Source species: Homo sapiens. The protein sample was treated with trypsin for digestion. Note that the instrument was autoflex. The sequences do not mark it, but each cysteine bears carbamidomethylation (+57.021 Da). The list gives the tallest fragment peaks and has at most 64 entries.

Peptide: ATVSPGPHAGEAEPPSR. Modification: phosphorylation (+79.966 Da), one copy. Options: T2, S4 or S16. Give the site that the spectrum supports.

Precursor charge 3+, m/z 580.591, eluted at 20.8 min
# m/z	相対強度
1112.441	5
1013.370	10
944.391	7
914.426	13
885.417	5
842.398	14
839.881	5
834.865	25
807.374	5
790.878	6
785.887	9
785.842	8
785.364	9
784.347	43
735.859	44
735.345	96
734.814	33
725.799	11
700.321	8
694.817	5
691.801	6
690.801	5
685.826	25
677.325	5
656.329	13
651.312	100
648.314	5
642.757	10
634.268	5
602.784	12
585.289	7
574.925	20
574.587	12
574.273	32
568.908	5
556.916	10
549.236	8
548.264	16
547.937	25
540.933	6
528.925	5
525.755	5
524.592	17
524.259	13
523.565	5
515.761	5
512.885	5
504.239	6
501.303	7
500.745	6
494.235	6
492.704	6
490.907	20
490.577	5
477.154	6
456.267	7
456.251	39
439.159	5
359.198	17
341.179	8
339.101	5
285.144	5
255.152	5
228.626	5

The site is S4, that is, ATVS(ph)PGPHAGEAEPPSR. On the basis of y14^2 at 734.814 and y15^2 at 784.347, the site that fits is S4, not T2. S4 accounts for y11^2 at 574.273, y6 at 656.329 and y8 at 842.398, which S16 cannot do.

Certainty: confident
Peak assignments: {"228.626": "y4^2", "341.179": "b4-98", "359.198": "y3", "439.159": "b4", "456.251": "y4", "525.755": "y10^2", "547.937": "parent-98^3", "556.916": "y16^3", "574.273": "y11^2", "574.587": "parent-18^3", "574.925": "parent-17^3", "585.289": "y5", "602.784": "y12^2", "642.757": "b13^2", "651.312": "y13^2", "656.329": "y6", "685.826": "y14-98^2", "725.799": "y14-18^2", "734.814": "y14^2", "735.345": "y15-98^2", "784.347": "y15^2", "785.364": "y7", "785.887": "y16-98^2", "834.865": "y16^2", "842.398": "y8"}